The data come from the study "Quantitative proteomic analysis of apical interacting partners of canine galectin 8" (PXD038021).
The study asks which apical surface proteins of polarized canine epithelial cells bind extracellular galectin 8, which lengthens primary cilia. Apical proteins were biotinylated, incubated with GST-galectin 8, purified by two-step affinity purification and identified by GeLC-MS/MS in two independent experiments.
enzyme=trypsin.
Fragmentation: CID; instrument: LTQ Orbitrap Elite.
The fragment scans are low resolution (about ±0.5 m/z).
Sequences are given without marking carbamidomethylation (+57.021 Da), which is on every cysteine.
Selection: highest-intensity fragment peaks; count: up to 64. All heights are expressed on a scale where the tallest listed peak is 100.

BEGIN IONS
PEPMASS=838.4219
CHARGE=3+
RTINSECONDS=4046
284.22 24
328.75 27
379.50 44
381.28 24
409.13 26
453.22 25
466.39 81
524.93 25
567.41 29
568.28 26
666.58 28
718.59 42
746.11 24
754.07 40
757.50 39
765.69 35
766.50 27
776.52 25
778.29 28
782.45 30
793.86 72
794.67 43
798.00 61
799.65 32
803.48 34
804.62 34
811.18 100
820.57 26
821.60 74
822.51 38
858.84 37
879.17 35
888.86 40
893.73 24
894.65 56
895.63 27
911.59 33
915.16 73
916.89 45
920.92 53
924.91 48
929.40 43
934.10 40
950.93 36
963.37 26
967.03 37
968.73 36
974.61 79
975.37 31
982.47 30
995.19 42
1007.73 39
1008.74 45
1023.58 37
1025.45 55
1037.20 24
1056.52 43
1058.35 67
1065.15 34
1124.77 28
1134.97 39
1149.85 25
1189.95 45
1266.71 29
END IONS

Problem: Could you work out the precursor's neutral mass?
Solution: The neutral mass is 2512.244 Da, from (m/z − 1.00728) × 3.

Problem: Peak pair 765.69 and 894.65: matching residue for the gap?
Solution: Gap 128.96: glutamate (E), residue mass 129.04.

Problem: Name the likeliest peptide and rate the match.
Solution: GNNIASELENFM(ox)GLIEVVTGYVK
P(correct): 0.99

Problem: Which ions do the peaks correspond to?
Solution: 284.22 y5(2+); 381.28 b4-H2O; 409.13 y3; 453.22 b5-NH3; 466.39 y4; 567.41 y5; 666.58 y6; 754.07 b14(2+); 765.69 y7; 793.86 y14(2+); 799.65 b8; 894.65 y8; 895.63 y8 13C; 924.91 b17(2+); 1007.73 y9; 1058.35 y19(2+); 1134.97 b21(2+)

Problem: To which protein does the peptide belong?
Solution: Tyrosine-protein kinase receptor (IGF1R, A0A8C0Z5V2), residues 425 to 447.

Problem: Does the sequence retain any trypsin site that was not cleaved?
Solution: There are none.

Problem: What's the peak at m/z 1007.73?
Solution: The signal at m/z 1007.73 is annotated y9: the last 9 residues (IEVVTGYVK), charge 1+.